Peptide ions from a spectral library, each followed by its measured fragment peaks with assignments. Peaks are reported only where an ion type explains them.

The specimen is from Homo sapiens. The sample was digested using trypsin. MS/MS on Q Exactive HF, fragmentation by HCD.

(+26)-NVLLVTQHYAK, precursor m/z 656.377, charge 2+
129.102 16 y1-H2O
130.086 10 y1-NH3
136.075 20 immonium Y
141.066 8 b1
147.112 11 y1
185.164 5 int(VL-CO)
199.180 10 int(LL-CO)
201.123 7 y2-NH3
212.139 100 a2
213.159 7 int(VL)
218.149 6 y2
227.175 11 int(LL)
240.134 85 b2
273.134 6 int(HY-CO)
301.129 14 int(HY)
353.218 13 b3
367.172 11 int(TQH)
381.212 9 y3
466.239 7 int(VTQH)
518.271 19 y4
530.235 7 int(TQHY)
629.302 8 y5-NH3
747.375 15 y6
846.443 15 y7
959.526 20 y8
1072.610 14 y9
P(correct): 85%

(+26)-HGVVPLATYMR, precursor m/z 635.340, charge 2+
136.075 7 immonium Y
136.086 60 a1
158.092 10 y1-NH3
164.081 29 b1
175.118 55 y1
183.149 7 int(PL-CO)
193.108 14 a2
211.144 8 int(PL)
221.103 65 b2
282.181 11 int(PLA)
289.133 6 y2-NH3
292.176 66 a3
306.159 4 y2
320.171 72 b3
381.248 8 int(VPLA)
383.228 4 int(PLAT)
391.244 23 a4
419.239 27 b4
452.195 3 y3-NH3
553.243 3 y4-NH3
570.269 4 y4
641.307 6 y5
700.412 4 b7
754.389 7 y6
834.416 10 y7-NH3
851.441 100 y7
932.497 3 y8-H2O
933.482 4 y8-NH3
950.510 23 y8
1049.578 18 y9
1106.598 31 y10
P(correct): 90%

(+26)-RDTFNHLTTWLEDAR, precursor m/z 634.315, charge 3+
120.080 50 immonium F
158.092 11 y1-NH3
159.091 18 immonium W
175.118 39 y1
183.124 8 b1
229.129 8 y2-NH3
246.156 77 y2
251.150 32 int(HL)
390.675 6 b6-NH3 2+
399.187 28 b6 2+
490.225 8 y4
497.248 8 b8-H2O 2+
530.256 6 int(TWLE)
546.266 8 b4
603.306 19 y5
632.312 22 a5
660.308 100 b5
769.371 18 a6
780.342 11 b6-NH3
789.385 13 y6
797.365 23 b6
890.435 16 y7
991.479 35 y8
1104.564 6 y9
P(correct): 85%

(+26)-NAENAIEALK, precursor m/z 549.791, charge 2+
129.102 100 y1-H2O
130.086 47 y1-NH3
141.065 33 b1
147.112 72 y1
184.107 96 a2
212.102 59 b2
260.196 34 y2
299.171 16 int(NAI)
314.170 26 int(AIE)
315.129 19 int(AEN)
331.233 32 y3
341.145 11 b3
428.213 12 int(ENAI)
442.265 11 y4-H2O
460.275 31 y4
526.225 10 b5
573.358 21 y5
644.396 18 y6
758.437 24 y7
869.473 9 y8-H2O
887.480 16 y8
P(correct): 90%

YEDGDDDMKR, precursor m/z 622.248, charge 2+
136.075 100 immonium Y
145.061 3 int(DG-CO)
173.055 3 int(DG)
175.119 24 y1
265.118 24 a2
286.187 3 y2-NH3
293.113 7 b2
303.213 3 y2
403.108 2 int(DGDD)
434.253 13 y3
531.710 2 y9-H2O 2+
549.280 8 y4
664.306 11 y5
779.332 2 y6
836.354 18 y7
933.373 3 y8-H2O
951.381 23 y8
1062.415 5 y9-H2O
1080.421 7 y9
P(correct): 99%